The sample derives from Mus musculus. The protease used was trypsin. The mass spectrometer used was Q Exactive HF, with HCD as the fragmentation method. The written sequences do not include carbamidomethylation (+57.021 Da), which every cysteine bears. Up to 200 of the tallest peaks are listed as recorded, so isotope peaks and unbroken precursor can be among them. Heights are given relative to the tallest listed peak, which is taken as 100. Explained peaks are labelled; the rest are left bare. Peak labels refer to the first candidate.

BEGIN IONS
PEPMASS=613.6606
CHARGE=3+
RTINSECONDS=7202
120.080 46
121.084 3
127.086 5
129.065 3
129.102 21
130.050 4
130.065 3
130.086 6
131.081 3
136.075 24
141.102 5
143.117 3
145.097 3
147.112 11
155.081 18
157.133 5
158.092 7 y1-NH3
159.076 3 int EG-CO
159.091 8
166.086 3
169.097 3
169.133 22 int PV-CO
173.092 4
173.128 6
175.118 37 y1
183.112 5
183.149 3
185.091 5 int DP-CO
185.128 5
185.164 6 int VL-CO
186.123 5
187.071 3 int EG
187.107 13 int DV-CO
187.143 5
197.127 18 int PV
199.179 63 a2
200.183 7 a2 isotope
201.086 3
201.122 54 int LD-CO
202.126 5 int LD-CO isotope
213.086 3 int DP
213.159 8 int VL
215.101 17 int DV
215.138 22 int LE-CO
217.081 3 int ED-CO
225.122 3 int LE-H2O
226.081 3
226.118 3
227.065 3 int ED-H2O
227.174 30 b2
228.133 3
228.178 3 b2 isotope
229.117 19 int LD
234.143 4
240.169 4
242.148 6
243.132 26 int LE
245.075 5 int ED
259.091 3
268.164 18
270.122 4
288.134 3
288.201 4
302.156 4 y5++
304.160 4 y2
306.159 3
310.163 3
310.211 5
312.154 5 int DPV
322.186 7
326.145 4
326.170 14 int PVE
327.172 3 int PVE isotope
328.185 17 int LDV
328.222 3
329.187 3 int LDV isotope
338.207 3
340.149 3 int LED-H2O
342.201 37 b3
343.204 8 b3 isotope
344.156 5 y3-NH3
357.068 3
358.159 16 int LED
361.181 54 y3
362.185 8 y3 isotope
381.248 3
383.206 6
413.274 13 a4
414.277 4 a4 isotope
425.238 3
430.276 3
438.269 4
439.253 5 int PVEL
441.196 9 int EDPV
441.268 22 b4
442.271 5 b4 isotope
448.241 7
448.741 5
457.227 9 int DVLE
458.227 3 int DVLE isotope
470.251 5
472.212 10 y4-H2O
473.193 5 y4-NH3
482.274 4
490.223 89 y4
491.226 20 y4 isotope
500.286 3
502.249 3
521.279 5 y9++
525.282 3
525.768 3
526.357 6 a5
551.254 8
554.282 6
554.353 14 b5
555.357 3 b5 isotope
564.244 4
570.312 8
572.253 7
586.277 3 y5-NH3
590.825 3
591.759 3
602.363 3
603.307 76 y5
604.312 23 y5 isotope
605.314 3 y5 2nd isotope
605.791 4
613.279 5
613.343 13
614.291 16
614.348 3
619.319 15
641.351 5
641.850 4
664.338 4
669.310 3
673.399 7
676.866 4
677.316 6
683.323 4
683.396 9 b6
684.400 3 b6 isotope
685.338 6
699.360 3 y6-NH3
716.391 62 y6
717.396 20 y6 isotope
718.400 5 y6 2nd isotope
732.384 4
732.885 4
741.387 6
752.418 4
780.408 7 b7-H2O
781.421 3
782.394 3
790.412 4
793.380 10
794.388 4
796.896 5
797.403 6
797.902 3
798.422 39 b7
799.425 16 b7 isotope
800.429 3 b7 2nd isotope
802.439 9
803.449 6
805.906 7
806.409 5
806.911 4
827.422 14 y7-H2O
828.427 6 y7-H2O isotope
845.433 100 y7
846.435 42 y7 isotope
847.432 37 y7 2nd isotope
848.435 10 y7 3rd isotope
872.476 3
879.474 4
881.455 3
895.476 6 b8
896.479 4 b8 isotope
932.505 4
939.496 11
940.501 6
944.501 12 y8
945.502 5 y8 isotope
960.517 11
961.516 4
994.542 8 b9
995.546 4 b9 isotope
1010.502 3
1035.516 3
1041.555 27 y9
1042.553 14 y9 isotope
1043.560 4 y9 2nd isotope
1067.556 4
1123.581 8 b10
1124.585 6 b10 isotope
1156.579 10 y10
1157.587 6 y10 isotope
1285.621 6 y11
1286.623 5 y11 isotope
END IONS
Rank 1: LLDVLEDPVELIEGER
How sure: 0.99
Modifications: none | Molecular formula: C81H135N19O29 | Monoisotopic mass: 1837.9673 Da | Mass error: -4.0 ppm | Intensity explained: 69% | Cleavages seen: 14 of 15 | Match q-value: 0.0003 | Source protein: Calsequestrin-1 (Casq1, O09165) | Residues: 153-168 | Taxon: Mus musculus | Observed mass: 1837.960 Da